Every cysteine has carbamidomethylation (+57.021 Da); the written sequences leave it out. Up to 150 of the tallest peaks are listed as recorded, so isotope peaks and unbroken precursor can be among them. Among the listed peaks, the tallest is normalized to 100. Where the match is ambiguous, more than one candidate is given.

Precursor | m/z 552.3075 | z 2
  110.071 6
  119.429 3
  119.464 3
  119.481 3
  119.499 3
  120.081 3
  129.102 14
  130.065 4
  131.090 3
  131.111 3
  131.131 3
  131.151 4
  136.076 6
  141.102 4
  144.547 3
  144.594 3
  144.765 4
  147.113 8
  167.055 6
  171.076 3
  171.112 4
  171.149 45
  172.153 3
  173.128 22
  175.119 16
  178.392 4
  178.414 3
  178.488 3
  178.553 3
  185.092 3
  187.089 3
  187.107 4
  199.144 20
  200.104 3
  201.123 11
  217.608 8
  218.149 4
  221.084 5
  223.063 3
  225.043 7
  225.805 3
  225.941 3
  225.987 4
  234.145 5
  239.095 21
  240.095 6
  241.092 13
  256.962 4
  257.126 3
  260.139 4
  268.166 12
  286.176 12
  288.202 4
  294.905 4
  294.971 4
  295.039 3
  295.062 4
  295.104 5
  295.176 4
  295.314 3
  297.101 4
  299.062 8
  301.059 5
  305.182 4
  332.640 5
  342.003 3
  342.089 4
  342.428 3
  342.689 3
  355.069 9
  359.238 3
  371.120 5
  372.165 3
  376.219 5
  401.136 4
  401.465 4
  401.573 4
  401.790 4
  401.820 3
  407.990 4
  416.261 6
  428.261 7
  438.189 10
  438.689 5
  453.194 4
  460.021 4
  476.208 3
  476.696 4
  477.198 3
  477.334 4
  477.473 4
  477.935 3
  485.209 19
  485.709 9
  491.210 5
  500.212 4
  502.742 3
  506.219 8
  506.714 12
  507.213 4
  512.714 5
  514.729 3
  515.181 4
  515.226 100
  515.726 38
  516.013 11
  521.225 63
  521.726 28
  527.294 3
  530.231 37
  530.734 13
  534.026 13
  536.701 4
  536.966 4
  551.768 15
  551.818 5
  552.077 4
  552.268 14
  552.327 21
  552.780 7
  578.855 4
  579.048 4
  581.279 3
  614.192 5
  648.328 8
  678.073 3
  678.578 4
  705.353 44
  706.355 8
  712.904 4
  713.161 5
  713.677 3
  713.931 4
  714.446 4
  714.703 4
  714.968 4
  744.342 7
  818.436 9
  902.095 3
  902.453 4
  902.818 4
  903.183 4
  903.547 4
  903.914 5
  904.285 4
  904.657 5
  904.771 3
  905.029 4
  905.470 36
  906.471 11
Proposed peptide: VVSLGGGSAAASK
Assignment confidence: 99%
Molecular formula: C46H82N14O17 | Monoisotopic mass: 1102.5982 Da | Matched intensity: 20% | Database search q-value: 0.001 | Protein: Eukaryotic peptide chain release factor GTP-binding subunit (A0A0F7SH46) | Residues: 191-203 | Organism: Phaffia rhodozyma | Neutral mass: 1102.600 Da | Order taken from the database: G6-A9
Fragment ions:
* 129.102 = y1-H2O
* 147.113 = y1
* 171.149 = a2
* 172.153 = a2 M+1
* 199.144 = b2
* 234.145 = y2
* 268.166 = b3-H2O
* 286.176 = b3
* 305.182 = y3
* 376.219 = y4
* 648.328 = y8
* 705.353 = y9
* 706.355 = y9 M+1
* 818.436 = y10
* 905.470 = y11
* 906.471 = y11 M+1

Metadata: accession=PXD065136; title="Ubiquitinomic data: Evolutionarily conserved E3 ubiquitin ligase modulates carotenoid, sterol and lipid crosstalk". The sample analysed here came from Phaffia rhodozyma. The sample: strain: CBS 6938; genotype: wild type; material: cells; time: 12 h culture; extract: K-ε-GG ubiquitin remnant peptide enrichment. Protease used: trypsin. Spectra were acquired by HCD fragmentation; the instrument was Q Exactive HF-X.